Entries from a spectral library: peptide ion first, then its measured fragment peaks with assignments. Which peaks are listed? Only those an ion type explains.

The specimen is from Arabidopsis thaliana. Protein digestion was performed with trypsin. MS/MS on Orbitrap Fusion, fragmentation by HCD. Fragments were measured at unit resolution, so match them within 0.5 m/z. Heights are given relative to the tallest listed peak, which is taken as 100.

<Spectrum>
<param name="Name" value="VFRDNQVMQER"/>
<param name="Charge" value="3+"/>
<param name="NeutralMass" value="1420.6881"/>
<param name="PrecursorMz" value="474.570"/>
<mz>761.29 760.33 662.25 632.30 588.44 564.20 563.26 546.28 433.18 432.25 403.22 380.82 316.80 304.17 287.16 219.15</mz>
<height>25 45 100 18 12 41 94 7 7 33 7 10 5 9 9 7</height>
<annotation>"b(6) M+1" "b(6)" "y(5) or y(10)++" "b(5)" "y(9)++" "y(4) M+1" "y(4)" "y(4)-NH3" "y(3) M+1" "y(3)" "b(3)" "b(6)++" "b(5)++" "y(2)" "y(2)-NH3" "a(2)"</annotation>
</Spectrum>
P(correct): 0.99

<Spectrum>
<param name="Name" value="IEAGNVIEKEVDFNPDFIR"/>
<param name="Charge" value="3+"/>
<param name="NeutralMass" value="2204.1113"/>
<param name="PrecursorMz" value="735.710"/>
<mz>1379.79 1252.52 1251.61 1122.58 1024.53 1023.55 982.30 908.48 861.17 811.72 761.36 755.09 746.01 690.46 647.33 584.25 567.25 435.35 314.26 243.13 215.15</mz>
<height>10 21 23 19 18 32 83 36 16 18 17 16 11 12 69 15 11 28 15 100 79</height>
<annotation>"y(11)" "y(10) M+1" "y(10)" "y(9)" "y(8) M+1" "y(8)" "y(17)++" "y(7)" "y(14)++" "y(13)++" "y(6)" "y(12)++" "y(12)-H2O++" "y(11)++" "y(5)" "b(6)" "b(6)-NH3" "y(3)" "b(3)" "b(2)" "a(2)"</annotation>
</Spectrum>
P(correct): 0.99